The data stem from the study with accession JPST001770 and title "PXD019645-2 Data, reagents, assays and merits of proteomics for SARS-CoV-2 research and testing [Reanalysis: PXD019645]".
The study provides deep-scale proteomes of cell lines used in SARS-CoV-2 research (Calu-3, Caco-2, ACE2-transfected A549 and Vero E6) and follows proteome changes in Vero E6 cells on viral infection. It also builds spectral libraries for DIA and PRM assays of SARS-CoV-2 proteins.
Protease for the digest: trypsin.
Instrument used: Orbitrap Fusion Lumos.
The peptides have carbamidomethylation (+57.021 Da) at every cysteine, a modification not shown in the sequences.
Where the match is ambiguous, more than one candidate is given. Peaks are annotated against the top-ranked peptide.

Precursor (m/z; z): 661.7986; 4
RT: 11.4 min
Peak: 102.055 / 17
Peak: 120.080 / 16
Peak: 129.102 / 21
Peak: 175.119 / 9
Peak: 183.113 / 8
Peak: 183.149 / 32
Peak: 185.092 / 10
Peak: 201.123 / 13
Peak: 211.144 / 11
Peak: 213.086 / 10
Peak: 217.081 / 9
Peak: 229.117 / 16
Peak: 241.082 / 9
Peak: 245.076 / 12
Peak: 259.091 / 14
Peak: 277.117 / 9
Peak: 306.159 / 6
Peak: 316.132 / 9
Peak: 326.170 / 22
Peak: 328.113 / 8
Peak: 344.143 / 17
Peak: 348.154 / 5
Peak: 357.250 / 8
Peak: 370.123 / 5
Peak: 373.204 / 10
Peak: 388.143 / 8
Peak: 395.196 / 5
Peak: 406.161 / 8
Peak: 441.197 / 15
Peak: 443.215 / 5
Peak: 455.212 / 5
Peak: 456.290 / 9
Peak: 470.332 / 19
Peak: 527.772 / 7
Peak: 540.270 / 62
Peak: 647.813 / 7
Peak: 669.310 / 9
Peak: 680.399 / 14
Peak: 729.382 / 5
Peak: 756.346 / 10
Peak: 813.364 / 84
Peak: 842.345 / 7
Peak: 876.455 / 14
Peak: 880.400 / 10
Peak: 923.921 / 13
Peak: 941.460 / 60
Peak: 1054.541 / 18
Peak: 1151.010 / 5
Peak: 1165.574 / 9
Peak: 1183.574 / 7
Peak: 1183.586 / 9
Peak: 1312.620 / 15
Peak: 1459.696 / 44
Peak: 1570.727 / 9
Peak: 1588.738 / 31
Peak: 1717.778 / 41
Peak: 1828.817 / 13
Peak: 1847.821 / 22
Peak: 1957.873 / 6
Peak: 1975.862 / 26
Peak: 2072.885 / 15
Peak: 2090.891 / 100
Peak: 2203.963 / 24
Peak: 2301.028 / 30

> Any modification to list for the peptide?
No, none.

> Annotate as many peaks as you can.
175.119 y1 +R, 306.159 y2 +M, 443.215 y3 +H, 540.270 y4 +P, 756.346 y6 +SE, 813.364 y7 +G, 941.460 y8 +K, 1054.541 y9 +L, 527.772 y9 2+, 1183.586 y10 +E, 395.196 y10 3+, 1312.620 y11 +E, 1459.696 y12 +F, 1588.738 y13 +E, 1717.778 y14 +E, 923.921 y15 2+ +E, 2090.891 y17 +DE, 2203.963 y18 +I, 2301.028 y19 +P, 1151.010 y19 2+, 229.117 b2 +ID, 344.143 b3 +D, 441.197 b4 +P, 669.310 b6 +ID, 1975.862 b17, 1165.574 y10-H2O, 647.813 y11-H2O 2+, 1570.727 y13-H2O, 1828.817 y15-H2O, 2072.885 y17-H2O, 201.123 a2, 183.149 internal PI-CO, 185.092 internal DP-CO, 211.144 internal PI, 213.086 internal DP, 217.081 internal SE, 241.082 internal EE-H2O, 245.076 internal DE, 259.091 internal EE, 277.117 internal EF, 326.170 internal DPI, 328.113 internal DDP, 406.161 internal EEF, 455.212 internal PIDE, 102.055 imm E, 120.080 imm F

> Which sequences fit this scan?
IDDPIDEEEEFEELKGSEPHMR - 0.99

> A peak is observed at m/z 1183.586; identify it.
m/z 1183.586 is identified as y10, representing the last 10 residues (ELKGSEPHMR), charge 1+.